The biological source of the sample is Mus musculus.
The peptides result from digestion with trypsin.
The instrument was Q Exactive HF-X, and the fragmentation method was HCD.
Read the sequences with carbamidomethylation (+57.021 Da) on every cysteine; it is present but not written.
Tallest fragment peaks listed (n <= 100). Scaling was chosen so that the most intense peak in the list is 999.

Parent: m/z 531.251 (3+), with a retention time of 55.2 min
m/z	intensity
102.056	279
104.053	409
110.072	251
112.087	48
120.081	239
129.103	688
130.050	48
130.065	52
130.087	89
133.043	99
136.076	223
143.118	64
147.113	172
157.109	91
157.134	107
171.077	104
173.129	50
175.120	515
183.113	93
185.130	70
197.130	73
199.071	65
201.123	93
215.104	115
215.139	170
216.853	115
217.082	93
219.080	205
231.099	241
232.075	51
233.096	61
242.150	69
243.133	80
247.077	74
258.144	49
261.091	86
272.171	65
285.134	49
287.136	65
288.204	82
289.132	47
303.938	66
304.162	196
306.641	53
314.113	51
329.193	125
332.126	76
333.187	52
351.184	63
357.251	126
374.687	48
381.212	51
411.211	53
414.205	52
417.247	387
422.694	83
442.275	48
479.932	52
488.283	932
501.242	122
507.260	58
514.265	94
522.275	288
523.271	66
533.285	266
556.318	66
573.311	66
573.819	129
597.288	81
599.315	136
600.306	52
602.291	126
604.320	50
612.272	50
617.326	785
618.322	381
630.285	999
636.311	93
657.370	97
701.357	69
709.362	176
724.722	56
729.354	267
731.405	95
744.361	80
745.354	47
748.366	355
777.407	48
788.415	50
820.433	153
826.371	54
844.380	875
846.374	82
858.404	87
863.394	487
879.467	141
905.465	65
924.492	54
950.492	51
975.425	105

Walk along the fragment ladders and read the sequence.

The precursor m/z of 531.251 at charge 3+ translates to a neutral mass of 1590.731 Da.

y series read C-terminus first; origin at water plus a proton (19.018):
y1 175.120: +156.102 = R
y2 304.162: +129.042 = E
y3 417.247: +113.085 = L/I
y4 488.283: +71.036 = A
y5 617.326: +129.043 = E
y6 748.366: +131.040 = M
y7 863.394: +115.028 = D
Whole peptide (MH+) minus the last y ion: 728.34 = a gap (residues unknown)

From a start of one proton (1.007), the b ions read from the N-terminal end:
b 501.242: +500.235 = a gap (residues unknown)
b 630.285: +129.043 = E
b 729.354: +99.069 = V
b 844.380: +115.026 = D
b 975.425: +131.045 = M

Reading, N- to C-terminus: [500.235 Da]EVDMEALER (unresolved stretches are given as masses). Mass does not tell L from I, so L stands for either.

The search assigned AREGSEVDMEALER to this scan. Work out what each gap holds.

The gap of 500.235 is AREGS, calculated 500.234.
Total: 1590.731 Da calculated, 1590.731 Da from the precursor.

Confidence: secure
Assignments: [(102.06, "Imm-E"), (104.05, "Imm-M"), (112.09, "Imm-R-NH3"), (157.11, "y1-H2O+"), (157.13, "internal-AL-CO"), (175.12, "y1+"), (185.13, "internal-AL"), (199.07, "internal-SE-H2O"), (215.10, "internal-VD"), (215.14, "internal-LE-CO"), (217.08, "internal-SE"), (219.08, "internal-DM-CO"), (233.10, "internal-ME-CO"), (243.13, "internal-LE"), (247.08, "internal-DM"), (261.09, "internal-ME"), (287.14, "y2-NH3+"), (304.16, "y2+"), (306.64, "b6-H2O++"), (329.19, "a3+"), (332.13, "internal-MEA"), (374.69, "y6++"), (417.25, "y3+"), (422.69, "b8++"), (488.28, "y4+"), (501.24, "b5+"), (599.32, "y5-H2O+"), (600.31, "y5-NH3+"), (602.29, "a6+"), (612.27, "b6-H2O+"), (617.33, "y5+"), (630.29, "b6+"), (701.36, "a7+"), (729.35, "b7+"), (748.37, "y6+"), (826.37, "b8-H2O+"), (844.38, "b8+"), (846.37, "y7-NH3+"), (863.39, "y7+"), (975.43, "b9+")]
Probably co-isolated: KHPDASVNFSEFSK (3+), giving y1+ 147.11, y3+ 381.21, y5+ 597.29, b6+ 636.31, y6+ 744.36, y7+ 858.40